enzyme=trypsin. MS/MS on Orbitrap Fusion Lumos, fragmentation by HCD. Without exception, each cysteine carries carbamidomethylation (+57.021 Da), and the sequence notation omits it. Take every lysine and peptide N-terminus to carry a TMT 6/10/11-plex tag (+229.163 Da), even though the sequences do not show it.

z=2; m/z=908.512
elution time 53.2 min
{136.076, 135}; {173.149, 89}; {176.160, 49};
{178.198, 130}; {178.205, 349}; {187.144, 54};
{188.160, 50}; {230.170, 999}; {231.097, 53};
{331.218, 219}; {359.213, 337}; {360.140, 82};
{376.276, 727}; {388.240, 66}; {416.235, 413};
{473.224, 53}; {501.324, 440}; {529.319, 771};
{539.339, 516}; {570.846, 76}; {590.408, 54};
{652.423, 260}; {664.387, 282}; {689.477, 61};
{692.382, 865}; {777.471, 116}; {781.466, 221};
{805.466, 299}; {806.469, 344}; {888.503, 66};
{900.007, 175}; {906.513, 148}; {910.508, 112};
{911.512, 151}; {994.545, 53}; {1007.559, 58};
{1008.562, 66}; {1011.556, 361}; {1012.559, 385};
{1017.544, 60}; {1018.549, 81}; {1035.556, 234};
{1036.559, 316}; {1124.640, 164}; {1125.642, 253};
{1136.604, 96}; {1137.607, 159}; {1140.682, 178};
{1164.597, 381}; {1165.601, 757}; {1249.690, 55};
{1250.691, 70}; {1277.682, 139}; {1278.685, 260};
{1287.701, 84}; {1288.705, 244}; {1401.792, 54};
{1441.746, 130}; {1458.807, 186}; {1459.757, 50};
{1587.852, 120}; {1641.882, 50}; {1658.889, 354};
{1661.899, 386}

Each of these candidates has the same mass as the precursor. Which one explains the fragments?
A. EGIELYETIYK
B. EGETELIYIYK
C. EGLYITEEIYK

EGLYITEEIYK, listed as C. Totals of matched b and y ions: 9 for A, 7 for B and 17 for C.

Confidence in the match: 99%
Marked peaks:
mz,ion
136.076,immonium Y
230.170,whole tag
231.097,int(TE)
331.218,a1
359.213,b1
360.140,int(TEE)
376.276,y1
388.240,a2
416.235,b2
473.224,int(ITEE)
501.324,a3
529.319,b3
539.339,y2
652.423,y3
664.387,a4
692.382,b4
777.471,a5
781.466,y4
805.466,b5
888.503,b6-H2O
906.513,b6
910.508,y5
1007.559,a7
1008.562,a7 isotope
1011.556,y6
1012.559,y6 isotope
1017.544,b7-H2O
1035.556,b7
1124.640,y7
1136.604,a8
1164.597,b8
1249.690,a9
1250.691,a9 isotope
1277.682,b9
1287.701,y8